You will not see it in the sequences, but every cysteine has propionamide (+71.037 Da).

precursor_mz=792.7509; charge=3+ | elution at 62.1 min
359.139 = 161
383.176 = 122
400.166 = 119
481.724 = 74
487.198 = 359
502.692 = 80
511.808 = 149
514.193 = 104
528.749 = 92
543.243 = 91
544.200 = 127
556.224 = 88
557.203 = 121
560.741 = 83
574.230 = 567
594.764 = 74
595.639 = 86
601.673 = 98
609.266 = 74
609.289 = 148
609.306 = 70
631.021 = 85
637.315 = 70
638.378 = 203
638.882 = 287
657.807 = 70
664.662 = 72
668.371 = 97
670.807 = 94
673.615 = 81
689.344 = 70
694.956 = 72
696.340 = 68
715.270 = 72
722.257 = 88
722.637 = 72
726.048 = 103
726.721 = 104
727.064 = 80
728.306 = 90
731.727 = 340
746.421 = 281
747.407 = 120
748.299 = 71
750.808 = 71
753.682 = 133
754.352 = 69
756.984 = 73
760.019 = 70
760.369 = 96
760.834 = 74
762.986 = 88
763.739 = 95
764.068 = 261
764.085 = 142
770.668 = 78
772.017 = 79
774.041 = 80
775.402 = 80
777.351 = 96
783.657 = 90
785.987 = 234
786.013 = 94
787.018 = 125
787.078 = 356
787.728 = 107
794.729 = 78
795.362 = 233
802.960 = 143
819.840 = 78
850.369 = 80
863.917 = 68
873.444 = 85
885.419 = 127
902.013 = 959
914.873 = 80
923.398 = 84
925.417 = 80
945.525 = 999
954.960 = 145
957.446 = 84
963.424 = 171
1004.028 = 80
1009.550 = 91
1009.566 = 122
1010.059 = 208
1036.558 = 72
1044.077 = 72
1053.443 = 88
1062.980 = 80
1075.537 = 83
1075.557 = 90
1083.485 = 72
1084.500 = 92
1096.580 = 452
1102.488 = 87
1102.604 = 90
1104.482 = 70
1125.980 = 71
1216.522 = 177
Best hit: SPCQSPTISEGPVPSLPIRPSR
Match probability: 0.90
Modifications: only the fixed ones
Chemical formula: C102H170N30O33S
Bond coverage: 9 of 21
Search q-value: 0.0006
Observed mass: 2375.231 Da
Residues whose order the peaks leave open: P6-T7, S9-E10, G11-V13, P14-R22
Assignments:
ion	m/z
b3	359.14
int PCQ	400.17
b4	487.20
y9²⁺	511.81
b5-H2O	556.22
b5-NH3	557.20
b5	574.23
y12²⁺	638.38
y12²⁺ isotope	638.88
y14²⁺	746.42
y21³⁺	763.74
parent-NH3³⁺	787.08
y15²⁺	802.96
b8	885.42
y17²⁺	902.01
y18²⁺	945.53
y19²⁺	1009.55
y19²⁺ isotope	1010.06
b10-H2O	1083.49
y20²⁺	1096.58

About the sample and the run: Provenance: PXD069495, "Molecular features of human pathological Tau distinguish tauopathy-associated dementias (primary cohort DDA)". Taxon: Homo sapiens. Sample details: material: cerebral cortex; clinical group: Alzheimer disease; extract: sarkosyl-insoluble fraction. The peptides result from digestion with trypsin. Instrument for these spectra: timsTOF Pro.